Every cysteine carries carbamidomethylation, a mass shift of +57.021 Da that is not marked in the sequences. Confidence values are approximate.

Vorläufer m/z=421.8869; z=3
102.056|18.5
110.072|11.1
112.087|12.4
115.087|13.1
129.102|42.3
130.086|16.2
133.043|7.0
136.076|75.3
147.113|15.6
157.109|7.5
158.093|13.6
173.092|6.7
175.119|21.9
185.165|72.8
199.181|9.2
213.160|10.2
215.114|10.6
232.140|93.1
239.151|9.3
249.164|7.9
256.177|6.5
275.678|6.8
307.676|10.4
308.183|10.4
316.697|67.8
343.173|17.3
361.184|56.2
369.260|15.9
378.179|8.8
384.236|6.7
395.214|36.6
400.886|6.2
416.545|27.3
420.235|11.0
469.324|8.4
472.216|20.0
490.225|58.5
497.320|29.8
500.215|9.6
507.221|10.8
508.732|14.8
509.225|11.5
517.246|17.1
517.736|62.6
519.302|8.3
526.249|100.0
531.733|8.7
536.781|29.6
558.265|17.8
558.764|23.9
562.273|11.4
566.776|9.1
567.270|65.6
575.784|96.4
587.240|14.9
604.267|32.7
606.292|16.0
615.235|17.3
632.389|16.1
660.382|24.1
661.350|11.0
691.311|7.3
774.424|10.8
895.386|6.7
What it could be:
- LVRQYNEEGR | 0.99
PTMs: none
Chemical formula: C53H86N18O18
Precursor error: +1.7 ppm
Explained intensity: 67%
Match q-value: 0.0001
From protein: Heterogeneous nuclear ribonucleoprotein U-like protein 1 (HNRNPUL1, Q9BUJ2)
Position in protein: 590-599
Protein's organism: Homo sapiens
Ions assigned: 102.056: immonium E; 112.087: immonium R-NH3; 136.076: immonium Y; 157.109: y1-H2O; 158.093: y1-NH3; 175.119: y1; 185.165: a2; 213.160: b2; 215.114: y2-NH3; 232.140: y2; 249.164: b4++; 256.177: internal VR; 343.173: y3-H2O; 361.184: y3; 369.260: b3; 384.236: internal VRQ; 469.324: a4; 472.216: y4-H2O; 490.225: y4; 497.320: b4; 517.246: y8-H2O++; 517.736: y8-NH3++; 526.249: y8++; 562.273: internal RQYN; 566.776: y9-H2O++; 567.270: y9-NH3++; 575.784: y9++; 587.240: y5-NH3; 604.267: y5; 632.389: a5; 660.382: b5; 774.424: b6; 895.386: y7

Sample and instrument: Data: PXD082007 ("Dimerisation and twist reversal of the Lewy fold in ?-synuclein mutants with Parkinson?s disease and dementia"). The origin of the sample is Homo sapiens. Sample conditions: material: brain; extract: sarkosyl-insoluble fraction; method: label-free LC-MS/MS, Q Exactive Plus. enzyme=trypsin. Fragment ions were generated by HCD.